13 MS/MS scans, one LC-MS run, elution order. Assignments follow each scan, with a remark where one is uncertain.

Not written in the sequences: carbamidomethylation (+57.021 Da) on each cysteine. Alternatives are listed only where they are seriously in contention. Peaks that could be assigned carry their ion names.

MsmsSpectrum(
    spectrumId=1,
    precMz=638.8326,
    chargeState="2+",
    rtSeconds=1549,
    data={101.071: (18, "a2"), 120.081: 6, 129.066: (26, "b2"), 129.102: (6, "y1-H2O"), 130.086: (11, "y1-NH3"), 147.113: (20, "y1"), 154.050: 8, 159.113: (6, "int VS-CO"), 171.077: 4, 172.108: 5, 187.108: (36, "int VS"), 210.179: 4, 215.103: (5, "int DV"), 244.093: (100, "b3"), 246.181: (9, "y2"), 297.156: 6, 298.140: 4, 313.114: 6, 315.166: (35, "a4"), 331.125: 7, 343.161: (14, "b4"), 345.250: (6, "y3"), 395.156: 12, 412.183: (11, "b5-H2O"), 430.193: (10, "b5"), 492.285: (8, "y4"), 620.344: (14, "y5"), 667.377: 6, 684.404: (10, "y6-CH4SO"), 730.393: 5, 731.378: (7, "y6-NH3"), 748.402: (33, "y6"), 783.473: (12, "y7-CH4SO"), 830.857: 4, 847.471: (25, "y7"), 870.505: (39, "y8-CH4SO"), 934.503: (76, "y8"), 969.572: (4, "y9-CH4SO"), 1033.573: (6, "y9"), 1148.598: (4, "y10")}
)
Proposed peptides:
1. GADVSVQQM(ox)VVK 99%
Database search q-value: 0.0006; Protein: sn-glycerol-3-phosphate-binding periplasmic protein UgpB (ugpB, Q0K995); Measured neutral mass: 1275.651 Da; Cleavage: one end was not made by the enzyme

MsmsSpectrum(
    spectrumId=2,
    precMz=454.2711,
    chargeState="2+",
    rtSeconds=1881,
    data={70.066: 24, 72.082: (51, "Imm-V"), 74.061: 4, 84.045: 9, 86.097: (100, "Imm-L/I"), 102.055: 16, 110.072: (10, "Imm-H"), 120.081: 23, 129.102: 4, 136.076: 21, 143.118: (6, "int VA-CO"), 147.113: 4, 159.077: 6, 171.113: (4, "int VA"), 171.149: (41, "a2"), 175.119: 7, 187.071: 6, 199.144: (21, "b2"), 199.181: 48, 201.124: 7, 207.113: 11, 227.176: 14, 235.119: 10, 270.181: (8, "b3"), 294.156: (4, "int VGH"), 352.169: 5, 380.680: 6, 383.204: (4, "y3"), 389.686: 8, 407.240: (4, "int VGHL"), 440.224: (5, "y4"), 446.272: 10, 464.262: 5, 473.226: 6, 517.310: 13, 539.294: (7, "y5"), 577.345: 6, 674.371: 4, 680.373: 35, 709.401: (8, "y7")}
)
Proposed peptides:
1. VVAVVGHLN 75%
Measured neutral mass: 906.528 Da

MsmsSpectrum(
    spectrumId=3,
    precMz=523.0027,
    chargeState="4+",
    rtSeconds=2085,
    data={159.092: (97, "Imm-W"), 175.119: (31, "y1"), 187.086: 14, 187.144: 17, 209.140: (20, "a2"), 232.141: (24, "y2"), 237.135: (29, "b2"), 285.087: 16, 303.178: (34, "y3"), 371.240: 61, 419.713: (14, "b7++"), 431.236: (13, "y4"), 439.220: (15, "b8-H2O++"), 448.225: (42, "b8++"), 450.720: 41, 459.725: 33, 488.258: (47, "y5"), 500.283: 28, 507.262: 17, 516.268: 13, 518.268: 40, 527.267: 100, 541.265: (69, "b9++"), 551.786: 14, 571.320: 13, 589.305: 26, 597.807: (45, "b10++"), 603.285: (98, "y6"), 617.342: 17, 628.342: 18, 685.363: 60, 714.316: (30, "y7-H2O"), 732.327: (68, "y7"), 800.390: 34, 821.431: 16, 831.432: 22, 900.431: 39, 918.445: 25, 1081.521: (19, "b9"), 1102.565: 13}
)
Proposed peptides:
1. HVTVHYTGWLYEN(deam)GQAGR 90%
Protein: Peptidyl-prolyl cis-trans isomerase (H16_A2790, Q0K802); Measured neutral mass: 2087.982 Da

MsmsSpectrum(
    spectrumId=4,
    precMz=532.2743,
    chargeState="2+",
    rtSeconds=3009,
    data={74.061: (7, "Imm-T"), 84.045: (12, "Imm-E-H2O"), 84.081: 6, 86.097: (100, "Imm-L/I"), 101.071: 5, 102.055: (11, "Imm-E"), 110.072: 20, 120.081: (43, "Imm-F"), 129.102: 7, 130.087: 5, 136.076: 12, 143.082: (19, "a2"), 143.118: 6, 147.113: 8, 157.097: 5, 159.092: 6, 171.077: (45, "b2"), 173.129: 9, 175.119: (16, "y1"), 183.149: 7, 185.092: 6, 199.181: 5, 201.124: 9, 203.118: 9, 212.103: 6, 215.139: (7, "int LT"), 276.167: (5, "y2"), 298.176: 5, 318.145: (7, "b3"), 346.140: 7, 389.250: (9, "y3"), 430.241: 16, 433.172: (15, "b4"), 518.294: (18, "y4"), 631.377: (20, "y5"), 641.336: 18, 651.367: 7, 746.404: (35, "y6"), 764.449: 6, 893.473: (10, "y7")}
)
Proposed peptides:
1. (+26)-SGFDLELTR 85%
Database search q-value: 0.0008; Protein: Imidazole glycerol phosphate synthase subunit HisF (hisF, Q0K693); Measured neutral mass: 1062.534 Da

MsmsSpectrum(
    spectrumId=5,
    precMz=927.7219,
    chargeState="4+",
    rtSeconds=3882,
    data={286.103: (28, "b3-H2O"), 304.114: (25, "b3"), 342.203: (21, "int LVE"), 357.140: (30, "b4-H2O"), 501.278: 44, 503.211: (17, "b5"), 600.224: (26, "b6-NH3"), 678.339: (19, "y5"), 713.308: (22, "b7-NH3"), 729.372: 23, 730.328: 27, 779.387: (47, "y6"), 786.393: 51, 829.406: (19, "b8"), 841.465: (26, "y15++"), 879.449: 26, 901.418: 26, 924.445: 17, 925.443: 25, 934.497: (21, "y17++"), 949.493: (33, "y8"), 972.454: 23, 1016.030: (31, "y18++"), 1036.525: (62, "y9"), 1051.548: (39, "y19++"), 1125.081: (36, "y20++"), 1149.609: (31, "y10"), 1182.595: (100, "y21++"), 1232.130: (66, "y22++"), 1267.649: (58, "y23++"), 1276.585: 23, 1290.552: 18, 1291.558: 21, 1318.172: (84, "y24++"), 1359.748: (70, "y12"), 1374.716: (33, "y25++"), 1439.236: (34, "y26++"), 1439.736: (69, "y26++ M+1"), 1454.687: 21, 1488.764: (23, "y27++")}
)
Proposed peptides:
1. TDSAQNLVELTAVDFAYADHGKPILSGLTMQFPR selected as M+2 99%
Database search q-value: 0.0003; Protein: ABC transporter ATP-binding protein (ttg2A, Q0K676); Measured neutral mass: 3706.858 Da (M+2 peak)

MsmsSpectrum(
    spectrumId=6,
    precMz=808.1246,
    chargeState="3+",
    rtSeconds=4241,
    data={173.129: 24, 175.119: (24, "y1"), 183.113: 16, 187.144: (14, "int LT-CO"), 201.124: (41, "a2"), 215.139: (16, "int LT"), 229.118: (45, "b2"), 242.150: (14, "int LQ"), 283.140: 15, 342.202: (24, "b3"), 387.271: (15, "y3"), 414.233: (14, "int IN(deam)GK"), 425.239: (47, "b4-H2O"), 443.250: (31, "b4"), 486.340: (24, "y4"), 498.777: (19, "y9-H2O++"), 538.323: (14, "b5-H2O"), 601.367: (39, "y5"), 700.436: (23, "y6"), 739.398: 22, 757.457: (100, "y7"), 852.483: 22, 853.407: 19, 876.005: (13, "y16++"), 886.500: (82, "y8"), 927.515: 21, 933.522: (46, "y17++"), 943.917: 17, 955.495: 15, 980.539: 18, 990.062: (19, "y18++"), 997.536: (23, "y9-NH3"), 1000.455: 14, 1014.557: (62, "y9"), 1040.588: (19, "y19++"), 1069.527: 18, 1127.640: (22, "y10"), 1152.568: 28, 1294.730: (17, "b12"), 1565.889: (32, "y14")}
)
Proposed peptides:
1. LDLTIN(deam)GKPIDLLQEGVDVVLR selected as M+1 90%
Protein: Transcriptional regulator (H16_B1111, Q0K272); Measured neutral mass: 2421.352 Da (M+1 peak)

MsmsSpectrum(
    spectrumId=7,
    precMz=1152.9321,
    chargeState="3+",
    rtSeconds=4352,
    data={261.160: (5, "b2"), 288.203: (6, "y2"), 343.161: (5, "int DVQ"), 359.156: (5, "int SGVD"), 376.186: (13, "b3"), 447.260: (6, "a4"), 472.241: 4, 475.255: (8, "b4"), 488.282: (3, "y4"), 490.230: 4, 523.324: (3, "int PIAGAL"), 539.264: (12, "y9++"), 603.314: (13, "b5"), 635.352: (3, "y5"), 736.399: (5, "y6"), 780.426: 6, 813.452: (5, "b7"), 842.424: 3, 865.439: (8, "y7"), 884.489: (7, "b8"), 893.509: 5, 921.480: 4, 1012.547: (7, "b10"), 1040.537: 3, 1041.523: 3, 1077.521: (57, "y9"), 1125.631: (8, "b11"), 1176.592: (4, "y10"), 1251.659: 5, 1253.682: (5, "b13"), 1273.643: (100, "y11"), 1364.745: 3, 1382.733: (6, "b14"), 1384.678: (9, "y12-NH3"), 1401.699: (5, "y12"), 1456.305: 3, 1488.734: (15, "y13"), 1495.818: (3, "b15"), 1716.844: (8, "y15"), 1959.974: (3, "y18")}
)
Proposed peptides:
1. FIDVQPIAGALGAEISGVDLSQPVPDETFAEIR selected as M+2 99%
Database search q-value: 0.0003; Protein: Taurine dioxygenase (H16_A0037, Q0KFN2); Measured neutral mass: 3455.774 Da (M+2 peak)

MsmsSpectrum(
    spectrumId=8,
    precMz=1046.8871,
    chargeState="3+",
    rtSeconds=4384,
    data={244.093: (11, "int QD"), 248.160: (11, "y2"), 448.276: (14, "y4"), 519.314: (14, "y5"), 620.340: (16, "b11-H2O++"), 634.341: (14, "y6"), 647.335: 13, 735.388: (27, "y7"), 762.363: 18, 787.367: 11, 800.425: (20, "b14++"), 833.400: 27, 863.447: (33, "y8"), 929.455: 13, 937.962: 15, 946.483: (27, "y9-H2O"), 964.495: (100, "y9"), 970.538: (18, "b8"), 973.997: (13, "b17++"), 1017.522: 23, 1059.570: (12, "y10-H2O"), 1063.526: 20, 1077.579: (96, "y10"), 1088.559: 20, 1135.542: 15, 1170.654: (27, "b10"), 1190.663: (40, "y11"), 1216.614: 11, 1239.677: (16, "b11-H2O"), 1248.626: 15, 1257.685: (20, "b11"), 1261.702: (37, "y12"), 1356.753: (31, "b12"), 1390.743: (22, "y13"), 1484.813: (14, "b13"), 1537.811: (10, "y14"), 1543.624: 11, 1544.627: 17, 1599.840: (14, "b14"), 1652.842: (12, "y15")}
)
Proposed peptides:
1. FPIRVELDSLSVQDFEAILTQTDASLTK selected as M+2 99%
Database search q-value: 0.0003; Protein: ATP-dependent protease ATPase subunit HslU (hslU, Q0KF69); Measured neutral mass: 3137.639 Da (M+2 peak)

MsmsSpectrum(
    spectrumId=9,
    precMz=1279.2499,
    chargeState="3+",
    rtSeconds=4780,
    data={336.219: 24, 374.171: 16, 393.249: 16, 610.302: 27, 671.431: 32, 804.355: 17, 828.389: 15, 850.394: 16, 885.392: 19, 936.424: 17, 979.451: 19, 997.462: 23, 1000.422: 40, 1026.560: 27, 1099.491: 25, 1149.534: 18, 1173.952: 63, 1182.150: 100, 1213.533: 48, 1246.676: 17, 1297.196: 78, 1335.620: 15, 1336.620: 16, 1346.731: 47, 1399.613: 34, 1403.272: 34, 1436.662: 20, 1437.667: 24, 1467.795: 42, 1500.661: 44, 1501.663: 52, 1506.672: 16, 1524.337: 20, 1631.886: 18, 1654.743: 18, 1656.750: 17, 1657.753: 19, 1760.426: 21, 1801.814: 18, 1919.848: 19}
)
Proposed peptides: no confident match
Measured neutral mass: 3834.728 Da

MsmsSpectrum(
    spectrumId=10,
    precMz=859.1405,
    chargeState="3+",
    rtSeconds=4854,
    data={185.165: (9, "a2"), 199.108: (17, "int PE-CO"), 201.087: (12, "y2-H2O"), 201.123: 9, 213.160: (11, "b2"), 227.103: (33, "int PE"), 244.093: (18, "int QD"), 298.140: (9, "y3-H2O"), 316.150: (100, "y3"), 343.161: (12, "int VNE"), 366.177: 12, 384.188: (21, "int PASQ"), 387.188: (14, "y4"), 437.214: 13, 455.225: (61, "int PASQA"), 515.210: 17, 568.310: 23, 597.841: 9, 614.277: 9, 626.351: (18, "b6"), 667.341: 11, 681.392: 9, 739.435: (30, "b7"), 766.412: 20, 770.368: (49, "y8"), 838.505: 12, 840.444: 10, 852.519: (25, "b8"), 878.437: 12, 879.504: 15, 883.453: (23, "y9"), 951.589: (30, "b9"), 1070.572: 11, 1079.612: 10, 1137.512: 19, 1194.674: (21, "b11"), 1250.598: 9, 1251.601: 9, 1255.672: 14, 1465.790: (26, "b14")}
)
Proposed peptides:
1. IVGQDILLVNEVGDLILPASQAPEA selected as M+1 90%
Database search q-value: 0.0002; Protein: Type VI secretion protein (PHG365, Q7WWX7); Measured neutral mass: 2574.400 Da (M+1 peak)

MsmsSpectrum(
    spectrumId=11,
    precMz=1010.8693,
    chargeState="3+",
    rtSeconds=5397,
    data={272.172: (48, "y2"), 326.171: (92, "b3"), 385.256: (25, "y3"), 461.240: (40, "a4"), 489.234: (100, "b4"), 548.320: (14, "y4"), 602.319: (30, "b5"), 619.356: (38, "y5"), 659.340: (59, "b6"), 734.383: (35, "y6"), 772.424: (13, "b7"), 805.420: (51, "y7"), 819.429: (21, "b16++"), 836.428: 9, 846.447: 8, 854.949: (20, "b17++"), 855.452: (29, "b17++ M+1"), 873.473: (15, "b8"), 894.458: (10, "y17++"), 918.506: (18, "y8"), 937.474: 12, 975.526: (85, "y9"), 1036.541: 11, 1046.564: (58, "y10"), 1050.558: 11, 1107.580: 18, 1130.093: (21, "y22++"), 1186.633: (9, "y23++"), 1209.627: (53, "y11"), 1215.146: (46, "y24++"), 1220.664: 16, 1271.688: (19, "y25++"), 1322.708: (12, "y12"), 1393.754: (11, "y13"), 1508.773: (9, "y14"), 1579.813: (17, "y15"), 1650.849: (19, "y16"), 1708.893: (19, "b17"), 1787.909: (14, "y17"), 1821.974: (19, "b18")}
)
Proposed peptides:
1. (+26)-IGEYLGLTGTVIHAADALYAGLADAYLPR 85%
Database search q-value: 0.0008; Protein: 3-hydroxyisobutyryl-CoA hydrolase (H16_A2291, Q0K9D4); Measured neutral mass: 3029.586 Da

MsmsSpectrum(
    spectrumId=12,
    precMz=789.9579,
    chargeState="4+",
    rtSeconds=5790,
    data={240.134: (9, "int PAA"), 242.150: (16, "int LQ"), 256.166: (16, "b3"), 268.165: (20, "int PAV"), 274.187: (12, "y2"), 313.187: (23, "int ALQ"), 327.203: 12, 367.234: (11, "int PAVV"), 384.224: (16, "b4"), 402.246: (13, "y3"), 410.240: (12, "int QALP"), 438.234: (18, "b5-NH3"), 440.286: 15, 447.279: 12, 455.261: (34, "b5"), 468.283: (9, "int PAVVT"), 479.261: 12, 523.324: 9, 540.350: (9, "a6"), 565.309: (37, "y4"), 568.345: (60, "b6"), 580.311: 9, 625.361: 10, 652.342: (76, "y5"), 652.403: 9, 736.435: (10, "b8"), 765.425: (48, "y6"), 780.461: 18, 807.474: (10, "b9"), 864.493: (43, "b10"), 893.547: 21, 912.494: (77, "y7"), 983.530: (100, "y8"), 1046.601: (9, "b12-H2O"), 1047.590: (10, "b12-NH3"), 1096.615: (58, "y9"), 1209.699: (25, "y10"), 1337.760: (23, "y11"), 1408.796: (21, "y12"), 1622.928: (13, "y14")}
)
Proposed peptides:
1. AALQALPAAGLSTPAVVTLAQLIAFLSYQVR selected as M+3 99%
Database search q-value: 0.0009; Protein: CMD domain protein (H16_A1585, Q0KBA4); Measured neutral mass: 3155.802 Da (M+3 peak)

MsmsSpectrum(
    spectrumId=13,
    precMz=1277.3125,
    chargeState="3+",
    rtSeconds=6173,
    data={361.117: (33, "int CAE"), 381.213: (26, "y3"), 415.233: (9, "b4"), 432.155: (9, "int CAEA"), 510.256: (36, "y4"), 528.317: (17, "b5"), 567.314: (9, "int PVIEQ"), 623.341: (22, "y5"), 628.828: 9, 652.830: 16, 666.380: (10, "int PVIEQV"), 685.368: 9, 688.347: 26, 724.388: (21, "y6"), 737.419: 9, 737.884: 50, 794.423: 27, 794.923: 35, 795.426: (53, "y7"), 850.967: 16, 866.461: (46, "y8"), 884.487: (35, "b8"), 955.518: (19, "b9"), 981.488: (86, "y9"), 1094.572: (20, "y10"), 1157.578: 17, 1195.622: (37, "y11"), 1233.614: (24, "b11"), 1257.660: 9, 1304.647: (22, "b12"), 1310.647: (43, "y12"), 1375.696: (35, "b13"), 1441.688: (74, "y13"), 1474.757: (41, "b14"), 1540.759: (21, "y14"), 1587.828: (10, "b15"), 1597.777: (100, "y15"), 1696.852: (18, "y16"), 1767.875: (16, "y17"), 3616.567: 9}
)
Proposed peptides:
1. AFPVIEQVADYAAVLLCAEAVGVMDTLN(deam)AATLEYAK selected as M+2 90%
Protein: Acyl-CoA dehydrogenase (H16_A1068, Q0KCR2); Measured neutral mass: 3828.916 Da (M+2 peak)

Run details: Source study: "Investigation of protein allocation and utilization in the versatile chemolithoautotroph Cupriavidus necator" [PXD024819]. Sample species: Cupriavidus necator H16. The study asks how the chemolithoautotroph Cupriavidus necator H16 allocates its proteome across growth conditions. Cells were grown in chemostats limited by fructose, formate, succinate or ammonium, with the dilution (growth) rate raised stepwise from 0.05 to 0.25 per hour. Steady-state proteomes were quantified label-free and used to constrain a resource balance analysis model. Recorded for this sample: strain: H16 (DSM 428); genome: GCA_000009285.2; material: whole cells; setting: chemostat steady state; medium: minimal medium, ammonium limitation (fructose carbon source); dilution rate: 0.20 per hour. Peptides were generated by digestion with trypsin. Instrument and fragmentation method: Q Exactive HF, HCD.